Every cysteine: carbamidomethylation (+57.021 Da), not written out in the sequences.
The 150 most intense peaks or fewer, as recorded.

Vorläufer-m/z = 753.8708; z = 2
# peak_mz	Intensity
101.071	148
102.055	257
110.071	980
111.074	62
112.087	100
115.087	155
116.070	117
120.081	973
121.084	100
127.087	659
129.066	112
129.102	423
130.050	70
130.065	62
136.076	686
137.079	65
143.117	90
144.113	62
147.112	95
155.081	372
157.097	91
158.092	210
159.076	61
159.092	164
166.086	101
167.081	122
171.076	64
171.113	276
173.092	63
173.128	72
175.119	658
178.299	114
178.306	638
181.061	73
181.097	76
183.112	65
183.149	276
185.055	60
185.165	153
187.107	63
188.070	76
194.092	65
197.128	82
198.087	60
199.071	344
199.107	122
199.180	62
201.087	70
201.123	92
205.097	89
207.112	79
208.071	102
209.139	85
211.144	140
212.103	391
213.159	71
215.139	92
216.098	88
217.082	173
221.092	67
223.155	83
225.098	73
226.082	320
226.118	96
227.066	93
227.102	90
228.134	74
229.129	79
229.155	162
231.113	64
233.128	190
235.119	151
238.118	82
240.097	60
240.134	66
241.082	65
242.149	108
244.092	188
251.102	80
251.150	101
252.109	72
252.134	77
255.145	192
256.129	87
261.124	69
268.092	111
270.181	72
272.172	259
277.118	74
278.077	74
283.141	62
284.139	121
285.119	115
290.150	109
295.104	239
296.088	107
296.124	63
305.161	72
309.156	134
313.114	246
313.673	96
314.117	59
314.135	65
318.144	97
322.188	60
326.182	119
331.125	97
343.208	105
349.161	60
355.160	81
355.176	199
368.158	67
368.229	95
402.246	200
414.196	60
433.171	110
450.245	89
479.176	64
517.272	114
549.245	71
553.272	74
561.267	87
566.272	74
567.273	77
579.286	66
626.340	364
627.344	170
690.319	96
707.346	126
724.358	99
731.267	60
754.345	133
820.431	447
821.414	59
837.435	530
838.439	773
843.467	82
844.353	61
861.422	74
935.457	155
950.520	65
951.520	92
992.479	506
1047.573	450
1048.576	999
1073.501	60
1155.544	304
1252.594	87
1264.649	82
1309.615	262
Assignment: ENSEPLPNPWAPR - high
Calculated monoisotopic mass: 1505.7263 Da | Mass error: +0.5 ppm | Matched intensity: 22% | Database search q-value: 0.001 | Protein's organism: Scylla paramamosain | Stretches of unproven order: E1-N2, P7-N8, P9-W10
Fragment assignments: 175.12 (y1), 837.44 (y7), 1047.57 (y9), 626.34 (y5), 226.08 (b2-H2O), 272.17 (y2), 102.06 (a1), 313.11 (b3-H2O), 158.09 (y1-NH3), 355.18 (PWA internal), 255.15 (y2-NH3), 244.09 (b2), 627.34 (y5 iso1), 159.09 (imm(W)), 309.16 (PNP internal), 326.18 (y3-NH3), 343.21 (y3), 112.09 (imm(R-NH3)), 331.13 (b3), 227.07 (b2-NH3), 216.10 (a2), 566.27 (PNPWA internal), 314.14 (SEP internal), 950.52 (y8), 296.12 (SEP-H2O internal), 314.12 (b3-H2O iso1)

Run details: The sample is from Scylla paramamosain. Cleavage enzyme: trypsin. Mass spectrometer Orbitrap Fusion Lumos, fragmentation HCD.